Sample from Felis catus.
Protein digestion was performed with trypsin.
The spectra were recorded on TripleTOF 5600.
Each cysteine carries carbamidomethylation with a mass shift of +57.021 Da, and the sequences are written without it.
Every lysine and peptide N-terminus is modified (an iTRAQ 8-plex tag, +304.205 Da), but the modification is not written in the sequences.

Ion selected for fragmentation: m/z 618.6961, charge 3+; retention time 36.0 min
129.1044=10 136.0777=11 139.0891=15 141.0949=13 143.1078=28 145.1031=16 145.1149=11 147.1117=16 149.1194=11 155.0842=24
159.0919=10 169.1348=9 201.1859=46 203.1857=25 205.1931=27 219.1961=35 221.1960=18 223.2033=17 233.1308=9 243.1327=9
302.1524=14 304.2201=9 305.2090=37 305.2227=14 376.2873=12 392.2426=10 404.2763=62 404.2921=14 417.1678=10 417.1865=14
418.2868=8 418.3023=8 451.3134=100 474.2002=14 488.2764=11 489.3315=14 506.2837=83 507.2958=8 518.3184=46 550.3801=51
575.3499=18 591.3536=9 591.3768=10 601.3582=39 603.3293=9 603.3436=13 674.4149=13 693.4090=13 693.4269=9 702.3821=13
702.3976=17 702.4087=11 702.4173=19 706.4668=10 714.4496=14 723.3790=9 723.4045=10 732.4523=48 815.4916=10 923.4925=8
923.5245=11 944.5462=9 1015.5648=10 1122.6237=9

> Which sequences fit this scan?
* VNTIPGFDGVVK (99%)

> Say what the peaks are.
305.21: intact tag, 404.28: b1, 451.31: y1, 518.32: b2, 550.38: y2, 601.36: b3-H2O, 706.47: y4, 732.45: b4, 1122.62: y8

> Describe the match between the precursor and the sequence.
Taking 618.7030 as the calculated m/z, the error equals -11.2 ppm.